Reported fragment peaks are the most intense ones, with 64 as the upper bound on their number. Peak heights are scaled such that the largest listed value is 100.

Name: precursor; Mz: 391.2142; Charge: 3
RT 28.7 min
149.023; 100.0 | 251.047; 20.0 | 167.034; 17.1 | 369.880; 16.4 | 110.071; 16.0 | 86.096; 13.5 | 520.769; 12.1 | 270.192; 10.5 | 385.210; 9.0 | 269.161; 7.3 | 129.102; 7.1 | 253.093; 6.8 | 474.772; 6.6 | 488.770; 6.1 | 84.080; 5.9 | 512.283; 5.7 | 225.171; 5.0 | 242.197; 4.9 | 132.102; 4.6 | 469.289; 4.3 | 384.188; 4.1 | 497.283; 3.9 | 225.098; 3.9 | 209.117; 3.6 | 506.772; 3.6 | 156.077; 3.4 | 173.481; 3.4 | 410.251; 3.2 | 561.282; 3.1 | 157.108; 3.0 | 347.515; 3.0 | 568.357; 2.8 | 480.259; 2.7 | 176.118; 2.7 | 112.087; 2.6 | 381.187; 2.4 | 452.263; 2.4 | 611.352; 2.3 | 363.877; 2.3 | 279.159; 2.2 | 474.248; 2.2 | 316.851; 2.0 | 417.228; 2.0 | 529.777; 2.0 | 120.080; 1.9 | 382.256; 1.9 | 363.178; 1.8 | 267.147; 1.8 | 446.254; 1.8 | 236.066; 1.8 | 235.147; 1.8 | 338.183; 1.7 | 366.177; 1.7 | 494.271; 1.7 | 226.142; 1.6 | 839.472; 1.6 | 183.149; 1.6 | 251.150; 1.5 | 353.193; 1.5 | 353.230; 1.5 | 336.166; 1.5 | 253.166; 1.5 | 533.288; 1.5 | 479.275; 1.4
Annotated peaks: prec-CH4SO 3+ = 369.88, imm. H = 110.07, imm. L/I = 86.10, b9 2+ = 520.77, b2 = 270.19, prec-H2O 3+ = 385.21, y2 = 269.16, imm. K-NH3 = 84.08, y4 = 512.28, a2 = 242.20, y1 = 132.10, y3 = 384.19, b5-CH4SO = 497.28, b3 2+ = 209.12, b4-CH4SO = 410.25, b5 = 561.28, int(VKDH) = 480.26, imm. R-NH3 = 112.09, int(KDH) = 381.19, y5 = 611.35, b4 = 474.25, b3 = 417.23, a4 = 446.25, y3-H2O = 366.18, y4-H2O = 494.27, b8-CH4SO = 839.47, y2-H2O = 251.15, b3-CH4SO = 353.23, b2-NH3 = 253.17, a5 = 533.29
Shortlist: {"RLM(+15.99)GSVKDHL": 0.99}
Modifications: oxidation on M3; Chemical formula: C49H86N16O15S; Monoisotopic mass: 1170.6179 Da; Mass error: +2.4 ppm; Explained intensity: 40%; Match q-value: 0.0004; Protein: Protein timeless homolog (TIMELESS, Q9UNS1); Measured neutral mass: 1170.621 Da; Residues the ladder does not order: R1-L2

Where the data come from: Source organism: Homo sapiens. Recorded for this sample: run type: fraction series; strain: SK-N-MC expressing HLA-A*02:01; material: cells; health: Ewing sarcoma; treatment: interferon gamma; dose: 100 IU/mL; time: 24 h; extract: HLA class I peptides (bb7.2 immunoprecipitation); fraction: 7. A protease was not used on the sample before the peptides were measured. The measurements used Orbitrap Fusion as the mass spectrometer and HCD for fragmentation.